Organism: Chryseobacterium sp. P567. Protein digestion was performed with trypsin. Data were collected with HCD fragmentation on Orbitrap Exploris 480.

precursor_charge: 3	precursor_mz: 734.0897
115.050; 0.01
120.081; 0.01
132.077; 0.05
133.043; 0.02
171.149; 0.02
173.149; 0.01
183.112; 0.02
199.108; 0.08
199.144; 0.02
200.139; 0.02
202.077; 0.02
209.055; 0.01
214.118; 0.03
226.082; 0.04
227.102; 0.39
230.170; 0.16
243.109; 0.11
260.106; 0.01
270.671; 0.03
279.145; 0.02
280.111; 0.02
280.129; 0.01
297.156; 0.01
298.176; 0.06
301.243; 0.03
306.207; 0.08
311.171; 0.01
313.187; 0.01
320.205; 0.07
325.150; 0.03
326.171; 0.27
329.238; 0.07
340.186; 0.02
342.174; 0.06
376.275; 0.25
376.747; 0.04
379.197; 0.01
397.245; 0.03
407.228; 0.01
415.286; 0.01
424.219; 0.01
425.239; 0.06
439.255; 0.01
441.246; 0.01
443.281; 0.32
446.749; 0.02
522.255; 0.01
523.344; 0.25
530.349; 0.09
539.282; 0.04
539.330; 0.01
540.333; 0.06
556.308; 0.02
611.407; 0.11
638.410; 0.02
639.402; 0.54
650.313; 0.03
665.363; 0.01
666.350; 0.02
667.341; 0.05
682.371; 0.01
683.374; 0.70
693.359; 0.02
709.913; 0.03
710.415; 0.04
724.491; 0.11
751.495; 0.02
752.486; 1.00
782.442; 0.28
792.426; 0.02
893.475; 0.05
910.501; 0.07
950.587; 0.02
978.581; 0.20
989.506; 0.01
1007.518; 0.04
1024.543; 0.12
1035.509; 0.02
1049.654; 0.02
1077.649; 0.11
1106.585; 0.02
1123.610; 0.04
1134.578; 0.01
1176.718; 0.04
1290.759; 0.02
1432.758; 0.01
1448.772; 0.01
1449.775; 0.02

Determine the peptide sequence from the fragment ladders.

A neutral mass of 2199.247 Da follows from the precursor at m/z 734.0897 with charge 3+.

y ions in order from the C-terminus, measured from water plus a proton (19.018):
y1 376.275: +357.257 = K(+229.16)
y2 523.344: +147.069 = F
y3 683.374: +160.030 = C(+57.02)
y4 782.442: +99.068 = V
y5 910.501: +128.059 = Q
y6 1024.543: +114.042 = N
y7 1123.610: +99.067 = V
y ion 1448.772: +325.162 = a gap that this step does not resolve
Interval from the last y ion to the full peptide (MH+): 751.48 = a gap that this step does not resolve

The b series is read from the N-terminus and starts from a proton (1.007):
b1 329.238: +328.231 = V with the terminal +229.16
b2 443.281: +114.043 = N
b3 540.333: +97.052 = P
b4 639.402: +99.069 = V
b5 752.486: +113.084 = L/I
b7 978.581: +226.095 = perhaps E + P (order unknown)
b8 1077.649: +99.068 = V
b9 1176.718: +99.069 = V
b10 1290.759: +114.041 = N

That gives [+229.1629]-VNPVL{226.095}VVNQVC[+57.0215]FK[+229.1629]; these steps do not settle the rest. I and L are not distinguished.

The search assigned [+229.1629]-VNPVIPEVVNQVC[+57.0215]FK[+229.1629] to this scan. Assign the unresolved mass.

The gap of 226.095 is PE, calculated 226.095.
Calculated mass 2199.249 Da; observed 2199.247 Da.

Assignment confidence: 99%
Fragment assignments:
| m/z | ion |
|---|---|
| 376.275 | y1 |
| 523.344 | y2 |
| 683.374 | y3 |
| 782.442 | y4 |
| 910.501 | y5 |
| 1024.543 | y6 |
| 1123.610 | y7 |
| 1448.772 | y10 |
| 329.238 | b1 |
| 443.281 | b2 |
| 540.333 | b3 |
| 639.402 | b4 |
| 752.486 | b5 |
| 978.581 | b7 |
| 1077.649 | b8 |
| 1176.718 | b9 |
| 1290.759 | b10 |
| 665.363 | y3-H2O |
| 666.350 | y3-NH3 |
| 893.475 | y5-NH3 |
| 1007.518 | y6-NH3 |
| 1106.585 | y7-NH3 |
| 301.243 | a1 |
| 415.286 | a2 |
| 611.407 | a4 |
| 724.491 | a5 |
| 950.587 | a7 |
| 1049.654 | a8 |
| 171.149 | internal VV-CO |
| 199.108 | internal PE-CO |
| 199.144 | internal VV |
| 214.118 | internal VN |
| 227.102 | internal PE |
| 243.109 | internal NQ |
| 260.106 | internal VC[+57.0215] |
| 311.171 | internal NPV |
| 313.187 | internal VVN |
| 326.171 | internal PEV |
| 340.186 | internal IPE |
| 342.174 | internal VNQ |
| 425.239 | internal PEVV |
| 439.255 | internal VIPE |
| 441.246 | internal VVNQ |
| 539.282 | internal PEVVN |
| 667.341 | internal PEVVNQ |
| 120.081 | Imm-F |
| 133.043 | Imm-C(cam) |
| 230.170 | cleaved tag |
| 1449.775 | y10 iso1 |